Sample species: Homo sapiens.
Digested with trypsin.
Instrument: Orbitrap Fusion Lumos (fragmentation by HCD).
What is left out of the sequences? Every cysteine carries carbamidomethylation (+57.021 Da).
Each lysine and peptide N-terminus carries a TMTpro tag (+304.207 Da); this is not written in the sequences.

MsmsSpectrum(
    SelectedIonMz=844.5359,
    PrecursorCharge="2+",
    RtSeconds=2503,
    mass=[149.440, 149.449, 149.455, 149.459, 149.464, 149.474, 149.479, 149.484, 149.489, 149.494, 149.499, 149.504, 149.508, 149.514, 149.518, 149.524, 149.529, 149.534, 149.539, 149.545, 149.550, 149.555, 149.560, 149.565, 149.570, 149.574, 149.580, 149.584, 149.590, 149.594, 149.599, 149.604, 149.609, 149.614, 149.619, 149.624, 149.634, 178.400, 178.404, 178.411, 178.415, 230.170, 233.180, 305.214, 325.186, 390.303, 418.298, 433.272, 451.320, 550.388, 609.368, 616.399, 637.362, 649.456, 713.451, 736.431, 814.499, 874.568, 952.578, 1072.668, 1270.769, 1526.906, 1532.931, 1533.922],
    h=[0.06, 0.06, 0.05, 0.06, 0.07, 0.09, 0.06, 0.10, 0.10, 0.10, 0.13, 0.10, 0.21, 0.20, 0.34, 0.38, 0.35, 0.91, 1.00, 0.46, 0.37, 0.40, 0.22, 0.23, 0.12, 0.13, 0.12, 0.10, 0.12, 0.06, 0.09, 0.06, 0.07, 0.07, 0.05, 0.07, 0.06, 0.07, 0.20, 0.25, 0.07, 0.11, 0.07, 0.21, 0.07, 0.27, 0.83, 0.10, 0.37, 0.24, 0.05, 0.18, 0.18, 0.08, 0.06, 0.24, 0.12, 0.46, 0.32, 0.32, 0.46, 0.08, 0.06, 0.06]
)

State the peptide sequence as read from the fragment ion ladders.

The 2+ precursor at m/z 844.5359 corresponds to a neutral mass of 1687.057 Da.

y ladder as read from the C-terminus, with water plus a proton (19.018) as the base:
y1 451.320: +432.302 = K(+304.21)
y2 550.388: +99.068 = V
y3 649.456: +99.068 = V
y5 874.568: +225.112 = tentatively P + Q, order unknown
y7 1072.668: +198.100 = tentatively P + T, order unknown
y9 1270.769: +198.101 = tentatively P + T, order unknown
Taking the last y ion from MH+ leaves 417.30 = L/I with the terminal +304.21

b series, N-terminal residue first, counted from a proton (1.007):
b1 418.298: +417.291 = L/I with the terminal +304.21
b3 616.399: +198.101 = tentatively P + T, order unknown
b4 713.451: +97.052 = P
b5 814.499: +101.048 = T

Result: L<198.101>PT<225.112>VVK, incomplete where a mass is shown. I and L are not distinguished.

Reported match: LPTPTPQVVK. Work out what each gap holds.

198.101: PT, 198.100 by calculation
225.112: PQ, 225.111 by calculation
Whole peptide: calculated 1687.053 Da, measured 1687.057.

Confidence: confident
Annotation: 418.298 = b1; 874.568 = y5; 1270.769 = y9; 451.320 = y1; 1072.668 = y7; 390.303 = a1; 550.388 = y2; 305.214 = intact tag; 616.399 = b3; 814.499 = b5; 649.456 = y3; 325.186 = internal PQV; 713.451 = b4